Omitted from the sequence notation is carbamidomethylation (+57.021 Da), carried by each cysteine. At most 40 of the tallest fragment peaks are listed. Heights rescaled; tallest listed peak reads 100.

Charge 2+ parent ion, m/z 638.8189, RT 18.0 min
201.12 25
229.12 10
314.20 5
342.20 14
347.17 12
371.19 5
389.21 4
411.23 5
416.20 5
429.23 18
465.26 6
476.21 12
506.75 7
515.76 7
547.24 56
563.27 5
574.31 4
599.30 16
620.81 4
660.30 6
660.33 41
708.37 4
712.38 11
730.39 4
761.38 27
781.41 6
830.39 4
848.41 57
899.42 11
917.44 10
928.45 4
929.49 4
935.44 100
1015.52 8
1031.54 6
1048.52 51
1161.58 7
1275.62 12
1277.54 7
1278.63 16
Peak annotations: 201.12: a2, 229.12: b2, 342.20: b3, 347.17: y3, 371.19: internal LAEG, 411.23: b4-H2O, 429.23: b4, 476.21: y4, 515.76: y10-H2O^2, 547.24: y5, 599.30: b6-H2O, 660.33: y6, 712.38: b7-H2O, 761.38: y7, 830.39: y8-H2O, 848.41: y8, 917.44: y9-H2O, 935.44: y9, 1048.52: y10
Peptide: DIISSTLAEGDR, very high
Modified residues: none
Theoretical neutral mass: 1275.6307 Da
Precursor error: -5.8 ppm
Share of listed intensity explained: 78%
Backbone bonds with an ion: 8 of 11
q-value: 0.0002
Protein match: Histone family protein DNA-binding protein (Amuc_0281, B2UMR7)
Residues: 34-45
Stretches of unproven order: D1-I2, G10-R12

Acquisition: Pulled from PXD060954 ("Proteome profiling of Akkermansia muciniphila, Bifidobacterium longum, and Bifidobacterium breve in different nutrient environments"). Material from Akkermansia muciniphila ATCC BAA-835 was analysed. Sample conditions: strain: ATCC BAA-835; treatment: monoculture; medium: BHI base medium; material: cell pellet; time: 24 h. Digestion of the proteins employed trypsin. For these measurements the instrument was timsTOF Pro.